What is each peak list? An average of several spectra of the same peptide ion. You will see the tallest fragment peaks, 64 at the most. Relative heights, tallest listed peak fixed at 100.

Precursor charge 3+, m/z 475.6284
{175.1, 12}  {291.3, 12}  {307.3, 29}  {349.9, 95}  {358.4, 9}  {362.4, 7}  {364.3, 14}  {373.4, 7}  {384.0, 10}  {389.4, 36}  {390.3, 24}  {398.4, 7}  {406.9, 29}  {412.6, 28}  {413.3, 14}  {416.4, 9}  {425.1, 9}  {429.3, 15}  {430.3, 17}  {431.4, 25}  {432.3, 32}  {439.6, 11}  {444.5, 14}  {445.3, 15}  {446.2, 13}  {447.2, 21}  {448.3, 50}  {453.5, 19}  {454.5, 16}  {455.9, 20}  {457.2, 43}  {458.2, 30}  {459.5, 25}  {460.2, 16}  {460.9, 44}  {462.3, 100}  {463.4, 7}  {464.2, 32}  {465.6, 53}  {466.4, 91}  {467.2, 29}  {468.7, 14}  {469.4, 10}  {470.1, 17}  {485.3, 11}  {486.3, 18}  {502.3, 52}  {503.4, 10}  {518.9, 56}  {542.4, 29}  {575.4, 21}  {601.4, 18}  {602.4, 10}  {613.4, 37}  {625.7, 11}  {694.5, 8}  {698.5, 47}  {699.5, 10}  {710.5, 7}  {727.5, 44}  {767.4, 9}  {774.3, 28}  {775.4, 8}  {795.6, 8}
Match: (itraq4)-VVAAGANPVLITR (secure, 99%)
Elemental formula: C61[13C]3H113N18[15N]O17
Intensity explained: 42%
Bonds covered: 9 of 12
Explained peaks: 175.1 y(1); 307.3 b(6)^2; 349.9 y(6)^2; 364.3 b(7)^2; 389.4 y(3); 406.9 y(7)^2; 462.3 b(9)^2; 485.3 b(4); 502.3 y(4); 503.4 y(4) iso1; 518.9 b(10)^2; 542.4 b(5); 575.4 b(11)^2; 601.4 y(5); 613.4 b(6); 698.5 y(6); 699.5 y(6) iso1; 710.5 b(7)-17; 727.5 b(7); 795.6 y(7)-17

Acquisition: Sample from Arabidopsis thaliana. Peptide fragmentation: CID. Expect fragment mass errors of up to 0.5 m/z.